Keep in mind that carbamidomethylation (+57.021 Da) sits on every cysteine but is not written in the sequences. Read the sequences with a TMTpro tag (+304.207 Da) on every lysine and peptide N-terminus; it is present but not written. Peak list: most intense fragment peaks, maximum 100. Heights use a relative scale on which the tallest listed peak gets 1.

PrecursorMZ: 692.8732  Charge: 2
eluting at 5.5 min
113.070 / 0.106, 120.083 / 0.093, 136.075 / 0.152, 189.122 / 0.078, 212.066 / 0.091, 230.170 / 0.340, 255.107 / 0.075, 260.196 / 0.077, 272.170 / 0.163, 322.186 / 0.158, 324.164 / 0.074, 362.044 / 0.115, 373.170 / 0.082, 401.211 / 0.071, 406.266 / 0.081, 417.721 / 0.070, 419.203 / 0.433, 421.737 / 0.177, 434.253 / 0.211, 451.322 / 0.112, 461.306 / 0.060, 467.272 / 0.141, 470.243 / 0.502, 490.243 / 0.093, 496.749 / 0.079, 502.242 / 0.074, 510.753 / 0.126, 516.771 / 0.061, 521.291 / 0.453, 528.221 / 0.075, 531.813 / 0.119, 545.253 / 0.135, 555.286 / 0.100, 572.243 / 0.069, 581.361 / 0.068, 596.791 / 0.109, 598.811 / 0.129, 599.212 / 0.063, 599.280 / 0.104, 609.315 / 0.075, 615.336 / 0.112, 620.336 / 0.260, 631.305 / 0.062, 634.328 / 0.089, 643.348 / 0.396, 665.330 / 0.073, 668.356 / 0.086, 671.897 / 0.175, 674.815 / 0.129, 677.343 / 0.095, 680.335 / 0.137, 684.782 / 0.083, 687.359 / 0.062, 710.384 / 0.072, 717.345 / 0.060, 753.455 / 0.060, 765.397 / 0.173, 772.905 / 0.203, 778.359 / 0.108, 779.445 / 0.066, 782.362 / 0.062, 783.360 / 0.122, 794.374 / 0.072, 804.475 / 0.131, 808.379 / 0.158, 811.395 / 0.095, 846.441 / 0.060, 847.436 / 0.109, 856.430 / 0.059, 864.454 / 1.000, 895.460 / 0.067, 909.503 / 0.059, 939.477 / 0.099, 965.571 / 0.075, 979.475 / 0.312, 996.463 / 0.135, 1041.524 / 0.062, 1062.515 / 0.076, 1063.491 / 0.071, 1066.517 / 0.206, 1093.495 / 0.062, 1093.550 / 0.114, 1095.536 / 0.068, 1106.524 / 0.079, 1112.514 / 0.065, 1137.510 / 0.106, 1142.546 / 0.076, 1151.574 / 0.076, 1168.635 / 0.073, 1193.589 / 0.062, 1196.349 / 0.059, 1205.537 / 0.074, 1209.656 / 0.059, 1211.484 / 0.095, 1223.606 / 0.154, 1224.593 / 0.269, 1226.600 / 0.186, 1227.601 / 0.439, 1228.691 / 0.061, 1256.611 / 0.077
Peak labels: 864.454 y8, 470.243 b5 2+, 521.291 b2, 419.203 internal DFR, 979.475 y9, 1066.517 b7-NH3, 598.811 b8 2+, 847.436 y8-NH3, 939.477 b5, 120.083 imm(F), 490.243 y9 2+, 634.328 b9 2+, 668.356 b3, 373.170 internal DGSI, 406.266 b1, 189.122 y2, 846.441 y8-H2O
ID: TDFRDGSIAV
Confidence: 95%
Other contenders: nothing close
Modified residues: only the fixed ones
Calculated monoisotopic mass: 1383.7319 Da
Precursor error: -0.0 ppm
Share of listed intensity explained: 30%
Measured neutral mass: 1383.732 Da

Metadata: The analysed material came from Homo sapiens. Sample conditions: run type: fraction series; material: spinal cord tissue; extract: high-pH reversed-phase peptide fraction; fraction: 56. The peptides come from proteins digested with trypsin. Spectra from Orbitrap Astral, fragmentation method HCD.